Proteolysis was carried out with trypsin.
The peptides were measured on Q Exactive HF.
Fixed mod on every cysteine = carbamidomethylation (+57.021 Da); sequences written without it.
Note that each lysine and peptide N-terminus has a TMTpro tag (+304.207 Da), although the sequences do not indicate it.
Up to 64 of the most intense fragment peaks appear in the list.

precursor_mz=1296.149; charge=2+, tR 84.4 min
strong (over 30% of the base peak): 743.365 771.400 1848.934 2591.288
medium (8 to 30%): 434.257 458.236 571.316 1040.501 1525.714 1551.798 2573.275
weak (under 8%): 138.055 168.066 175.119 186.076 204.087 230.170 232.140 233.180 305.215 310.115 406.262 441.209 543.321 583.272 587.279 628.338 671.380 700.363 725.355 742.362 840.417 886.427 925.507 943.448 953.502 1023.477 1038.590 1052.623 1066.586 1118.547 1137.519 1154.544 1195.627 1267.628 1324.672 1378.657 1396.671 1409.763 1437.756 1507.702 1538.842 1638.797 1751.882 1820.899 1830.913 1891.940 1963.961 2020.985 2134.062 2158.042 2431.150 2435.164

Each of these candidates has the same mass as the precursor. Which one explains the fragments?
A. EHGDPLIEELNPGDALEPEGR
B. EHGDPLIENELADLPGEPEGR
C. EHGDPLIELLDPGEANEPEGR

Answer: A
Matched ions (b and y): 33 for A, 23 for B and 21 for C.

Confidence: near certain, 99%
Explained peaks: 175.119 is y1 +R, 232.140 is y2 +G, 458.236 is y4 +PE, 587.279 is y5 +E, 700.363 is y6 +L, 771.400 is y7 +A, 886.427 is y8 +D, 943.448 is y9 +G, 1040.501 is y10 +P, 1154.544 is y11 +N, 1267.628 is y12 +L, 1396.671 is y13 +E, 1525.714 is y14 +E, 1638.797 is y15 +I, 1751.882 is y16 +L, 1848.934 is y17 +P, 1963.961 is y18 +D, 2020.985 is y19 +G, 2158.042 is y20 +H, 434.257 is b1 +E, 571.316 is b2 +H, 628.338 is b3 +G, 743.365 is b4 +D, 840.417 is b5 +P, 953.502 is b6 +L, 1066.586 is b7 +I, 1195.627 is b8 +E, 1324.672 is b9 +E, 1437.756 is b10 +L, 1551.798 is b11 +N, 1820.899 is b14 +PGD, 1891.940 is b15 +A, 2134.062 is b17 +LE, 441.209 is y4-NH3, 1023.477 is y10-NH3, 1137.519 is y11-NH3, 1378.657 is y13-H2O, 1507.702 is y14-H2O, 1830.913 is y17-H2O, 725.355 is b4-H2O, 406.262 is a1, 543.321 is a2, 925.507 is a6, 1038.590 is a7, 1409.763 is a10, 2591.288 is prec, 310.115 is internal HGD, 583.272 is internal PGDALE, 305.215 is intact tag